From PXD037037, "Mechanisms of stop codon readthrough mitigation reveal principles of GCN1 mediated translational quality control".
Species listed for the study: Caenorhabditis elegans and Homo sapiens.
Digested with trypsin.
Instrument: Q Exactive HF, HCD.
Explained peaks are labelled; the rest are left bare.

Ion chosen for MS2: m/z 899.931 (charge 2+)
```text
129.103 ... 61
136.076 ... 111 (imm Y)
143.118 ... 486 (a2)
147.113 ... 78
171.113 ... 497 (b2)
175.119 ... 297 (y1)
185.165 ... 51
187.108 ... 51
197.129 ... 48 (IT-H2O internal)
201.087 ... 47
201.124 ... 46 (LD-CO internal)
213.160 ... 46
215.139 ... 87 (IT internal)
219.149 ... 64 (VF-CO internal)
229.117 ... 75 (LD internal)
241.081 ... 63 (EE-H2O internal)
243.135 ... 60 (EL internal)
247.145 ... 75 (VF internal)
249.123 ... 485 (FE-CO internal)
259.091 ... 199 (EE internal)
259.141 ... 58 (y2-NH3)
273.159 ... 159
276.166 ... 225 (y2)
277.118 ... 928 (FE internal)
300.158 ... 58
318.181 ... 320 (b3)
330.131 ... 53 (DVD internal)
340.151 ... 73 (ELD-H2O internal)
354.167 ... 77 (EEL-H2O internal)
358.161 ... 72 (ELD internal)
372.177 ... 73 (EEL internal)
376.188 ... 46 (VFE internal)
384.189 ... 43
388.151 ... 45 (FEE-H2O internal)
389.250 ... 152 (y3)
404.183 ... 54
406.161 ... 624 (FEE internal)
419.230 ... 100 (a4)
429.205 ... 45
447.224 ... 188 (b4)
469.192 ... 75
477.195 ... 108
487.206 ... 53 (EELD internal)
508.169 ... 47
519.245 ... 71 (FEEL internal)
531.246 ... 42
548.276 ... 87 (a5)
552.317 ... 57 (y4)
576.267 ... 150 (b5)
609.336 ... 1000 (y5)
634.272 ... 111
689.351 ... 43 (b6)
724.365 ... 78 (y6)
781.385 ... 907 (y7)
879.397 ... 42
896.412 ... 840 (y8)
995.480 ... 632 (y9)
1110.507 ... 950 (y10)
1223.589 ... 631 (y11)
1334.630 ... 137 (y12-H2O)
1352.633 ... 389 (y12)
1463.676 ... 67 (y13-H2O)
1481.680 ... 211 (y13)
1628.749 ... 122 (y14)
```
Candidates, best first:
1. AVFEELDVDGDGYITR | almost certain, 99%
Formula: C79H119N19O29
Theoretical neutral mass: 1797.8421 Da
Cleavages seen: 14 of 15
Order taken from the database: A1-V2